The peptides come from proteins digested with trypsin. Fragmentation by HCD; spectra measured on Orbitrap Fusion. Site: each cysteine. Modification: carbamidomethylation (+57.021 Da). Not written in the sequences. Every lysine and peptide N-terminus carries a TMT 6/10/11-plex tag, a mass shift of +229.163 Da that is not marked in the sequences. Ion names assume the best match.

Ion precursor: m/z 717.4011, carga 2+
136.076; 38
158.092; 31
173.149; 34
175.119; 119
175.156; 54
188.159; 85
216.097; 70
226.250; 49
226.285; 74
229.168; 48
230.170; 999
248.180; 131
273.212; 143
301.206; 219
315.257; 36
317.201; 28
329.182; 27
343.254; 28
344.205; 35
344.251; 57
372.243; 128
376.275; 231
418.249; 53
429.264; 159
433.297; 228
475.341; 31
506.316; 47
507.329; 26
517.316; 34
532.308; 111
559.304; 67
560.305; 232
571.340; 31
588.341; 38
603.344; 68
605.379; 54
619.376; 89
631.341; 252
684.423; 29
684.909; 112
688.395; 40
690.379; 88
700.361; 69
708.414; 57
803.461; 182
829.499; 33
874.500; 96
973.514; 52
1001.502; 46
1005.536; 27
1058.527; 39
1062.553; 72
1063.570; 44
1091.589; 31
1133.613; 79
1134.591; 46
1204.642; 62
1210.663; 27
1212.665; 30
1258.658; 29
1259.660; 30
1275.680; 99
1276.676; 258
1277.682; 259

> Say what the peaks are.
tag ion = 230.170 | a1 = 273.212 | b1 = 301.206 | a2 = 344.251 | b2 = 372.243 | y1 = 376.275 | b3 = 429.264 | y2 = 433.297 | a4 = 532.308 | b4 = 560.305 | a5 = 603.344 | y3 = 619.376 | b5 = 631.341 | b6-H2O = 700.361 | y5 = 803.461 | y6 = 874.500 | a8 = 973.514 | b8 = 1001.502 | y7 = 1005.536 | b9 = 1058.527 | y8 = 1062.553

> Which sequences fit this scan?
- AAGMASPWGK	very strong, 99%

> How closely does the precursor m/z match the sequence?
Using the theoretical m/z of 717.4024, one obtains an error of -1.8 ppm.

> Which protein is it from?
Isoform 3 of Protein Wiz (WIZ, O95785-3), residues 314 to 323.